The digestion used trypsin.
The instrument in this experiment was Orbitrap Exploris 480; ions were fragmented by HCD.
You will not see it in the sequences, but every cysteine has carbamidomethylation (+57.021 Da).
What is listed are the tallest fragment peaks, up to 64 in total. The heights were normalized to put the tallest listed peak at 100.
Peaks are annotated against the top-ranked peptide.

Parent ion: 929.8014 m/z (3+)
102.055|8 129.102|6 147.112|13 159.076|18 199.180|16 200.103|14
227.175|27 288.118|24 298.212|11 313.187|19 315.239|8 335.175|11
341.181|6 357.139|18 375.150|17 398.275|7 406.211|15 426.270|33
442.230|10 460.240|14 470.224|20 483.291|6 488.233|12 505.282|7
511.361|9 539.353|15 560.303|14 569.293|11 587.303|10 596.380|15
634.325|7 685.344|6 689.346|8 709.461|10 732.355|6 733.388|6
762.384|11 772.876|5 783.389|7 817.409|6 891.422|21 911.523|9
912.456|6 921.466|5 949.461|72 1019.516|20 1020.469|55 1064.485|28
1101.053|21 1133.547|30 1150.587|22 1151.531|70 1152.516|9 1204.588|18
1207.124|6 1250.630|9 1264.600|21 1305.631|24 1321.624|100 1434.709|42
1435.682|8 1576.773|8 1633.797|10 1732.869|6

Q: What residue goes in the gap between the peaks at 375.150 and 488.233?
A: A gap of 113.083 fits leucine or isoleucine (L/I), residue mass 113.084.

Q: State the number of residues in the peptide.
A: A total of 27 residues.

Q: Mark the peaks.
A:
y_1	147.11
y_3	335.18
y_4	406.21
y_5	505.28
y_6	634.33
y_7	762.38
y_8	891.42
y_9	1020.47
y_10	1133.55
y_11	1204.59
y_12	1305.63
y_15	1576.77
y_17	1732.87
y_20++	1019.52
y_21++	1101.05
y_22++	1150.59
y_23++	1207.12
y_24++	1250.63
b_2	159.08
b_3	288.12
b_4	375.15
b_5	488.23
b_6	587.30
b_14++	685.34
y_1-H2O	129.10
b_4-H2O	357.14
b_5-H2O	470.22
b_6-H2O	569.29
b_7-H2O	732.36
b_16-H2O++	783.39
a_5	460.24
immonium E	102.06

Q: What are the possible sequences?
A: TGESIVYPAHGVGTITAIEEQEVAGMK [0.99]
Looks chimeric with: ILAQLGLSDPYEGQDLK/2 at m/z 930.49, with b_2 227.18, b_3 298.21, b_4 426.27, b_5 539.35, y_5 560.30, b_6 596.38, y_6 689.35, b_7 709.46, b_9 911.52, y_8 949.46, y_9 1064.49, y_11 1264.60, y_12 1321.62, y_13 1434.71, y_15 1633.80